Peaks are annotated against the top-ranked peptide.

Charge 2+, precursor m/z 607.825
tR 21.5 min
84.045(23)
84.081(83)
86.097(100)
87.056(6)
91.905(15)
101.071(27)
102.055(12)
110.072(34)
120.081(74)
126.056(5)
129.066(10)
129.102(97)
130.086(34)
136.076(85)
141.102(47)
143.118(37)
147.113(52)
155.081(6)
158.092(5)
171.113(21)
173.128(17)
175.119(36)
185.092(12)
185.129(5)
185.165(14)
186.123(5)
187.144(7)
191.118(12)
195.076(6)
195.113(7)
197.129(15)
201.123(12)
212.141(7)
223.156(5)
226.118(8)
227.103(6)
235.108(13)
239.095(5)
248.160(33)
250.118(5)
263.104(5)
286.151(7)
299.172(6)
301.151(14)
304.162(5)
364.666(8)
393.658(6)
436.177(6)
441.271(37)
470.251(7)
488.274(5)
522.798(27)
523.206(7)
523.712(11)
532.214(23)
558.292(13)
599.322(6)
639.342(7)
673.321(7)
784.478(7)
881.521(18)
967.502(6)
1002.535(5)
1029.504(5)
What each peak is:
y1 +K: 147.11
y2 +T: 248.16
y4 +YF: 558.29
y5 +D: 673.32
b2 +K[+57.0215]D: 301.15
y1-H2O: 129.10
y1-NH3: 130.09
b5-H2O: 639.34
imm. K-NH3: 84.08
imm. L/I: 86.10
imm. F: 120.08
imm. Y: 136.08
Call: K[+57.0215]DLKDYFTK (confidence 35%); alternatively [+57.0215]-KDLKDYFTK (confidence 25%); alternatively KDLK[+57.0215]DYFTK (confidence 20%); alternatively anything else (confidence 20%)
The peaks do not settle the modification site.
Observed mass: 1213.635 Da

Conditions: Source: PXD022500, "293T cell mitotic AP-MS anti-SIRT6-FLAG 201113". Material from Homo sapiens was analysed. Sample conditions: strain: HEK293T; material: cells; treatment: paclitaxel (mitotic arrest); time: mitosis; medium: DMEM with 10% fetal bovine serum; extract: anti-FLAG immunoprecipitation, in-gel digest. Cleaved with trypsin. Acquired on Q Exactive HF with HCD.